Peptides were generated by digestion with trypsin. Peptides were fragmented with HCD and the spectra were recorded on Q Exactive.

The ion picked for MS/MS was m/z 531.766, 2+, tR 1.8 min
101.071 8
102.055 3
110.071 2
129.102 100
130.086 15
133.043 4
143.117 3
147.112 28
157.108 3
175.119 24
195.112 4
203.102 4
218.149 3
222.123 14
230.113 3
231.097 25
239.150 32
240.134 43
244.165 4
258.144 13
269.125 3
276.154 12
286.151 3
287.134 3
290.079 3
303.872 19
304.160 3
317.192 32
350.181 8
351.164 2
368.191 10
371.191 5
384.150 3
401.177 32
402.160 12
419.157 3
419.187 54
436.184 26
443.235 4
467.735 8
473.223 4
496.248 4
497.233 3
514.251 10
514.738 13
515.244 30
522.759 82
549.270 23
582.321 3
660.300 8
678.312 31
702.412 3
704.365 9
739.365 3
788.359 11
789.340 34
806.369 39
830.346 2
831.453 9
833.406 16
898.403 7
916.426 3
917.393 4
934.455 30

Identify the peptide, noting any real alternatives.
QKQELC[Carbamidomethyl]EK [near certain, 99%]

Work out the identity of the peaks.
y1-H2O 129.102
precursor-H2O++ 522.759
b2-NH3 240.134
y6 806.369
y6-NH3 789.340
b2-H2O 239.150
y5 678.312
y7 934.455
y1 147.112
y3 436.184
y4 549.270
y1-NH3 130.086
y2-H2O 258.144
y2 276.154
y6-H2O 788.359
b3-NH3 368.191
y5-H2O 660.300
y7++ 467.735
a1 101.071
b7-H2O 898.403
int QEL 371.191
Imm-C(cam) 133.043
b4-H2O 496.248
b4-NH3 497.233
Imm-E 102.055
int C[Carbamidomethyl]E 290.079
y3-NH3 419.157

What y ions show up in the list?
y1, y2, y3, y4, y5, y6 and y7.

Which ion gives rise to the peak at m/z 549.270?
For m/z 549.270, the assignment is y4: the last 4 residues (LCEK), charge 1+.

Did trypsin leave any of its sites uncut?
Yes: after K2 (1 in all).